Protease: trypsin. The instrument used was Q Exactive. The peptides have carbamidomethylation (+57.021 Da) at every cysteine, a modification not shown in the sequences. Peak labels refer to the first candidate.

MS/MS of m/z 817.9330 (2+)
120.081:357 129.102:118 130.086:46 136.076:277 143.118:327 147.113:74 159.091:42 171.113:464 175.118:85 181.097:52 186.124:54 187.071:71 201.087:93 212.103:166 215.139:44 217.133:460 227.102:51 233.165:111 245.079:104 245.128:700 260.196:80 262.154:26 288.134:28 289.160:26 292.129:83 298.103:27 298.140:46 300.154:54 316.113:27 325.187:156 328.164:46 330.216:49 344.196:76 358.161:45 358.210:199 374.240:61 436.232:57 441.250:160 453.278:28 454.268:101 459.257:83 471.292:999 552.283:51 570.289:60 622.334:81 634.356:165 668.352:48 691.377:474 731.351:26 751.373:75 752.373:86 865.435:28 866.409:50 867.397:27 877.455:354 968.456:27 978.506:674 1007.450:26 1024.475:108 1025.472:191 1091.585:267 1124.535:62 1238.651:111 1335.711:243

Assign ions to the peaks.
y1 = 147.113, y2 = 260.196, y3 = 374.240, y4 = 471.292, y5 = 634.356, y6 = 691.377, y7 = 877.455, y8 = 978.506, y9 = 1091.585, y10 = 1238.651, y11 = 1335.711, y11^2 = 668.352, b2 = 171.113, b3 = 300.154, y1-H2O = 129.102, y1-NH3 = 130.086, y4-H2O = 453.278, y4-NH3 = 454.268, a2 = 143.118, internal PN = 212.103, internal IT = 215.139, internal PF-CO = 217.133, internal EP = 227.102, internal PF = 245.128, internal TW = 288.134, internal AEP = 298.140, internal PNL = 325.187, internal PFI = 358.210, internal PFIT = 459.257, imm. F = 120.081, imm. Y = 136.076, imm. W = 159.091

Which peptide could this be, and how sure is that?
VAEPFITWGYPNLK
Certainty: high
Probably co-isolated: EADELFAAGEYQVGTDESVFNR (3+, m/z 816.37): y1 = 175.118, b2 = 201.087, y2 = 289.160, b3 = 316.113, y3 = 436.232, y5 = 622.334, y6 = 751.373, y9 = 1024.475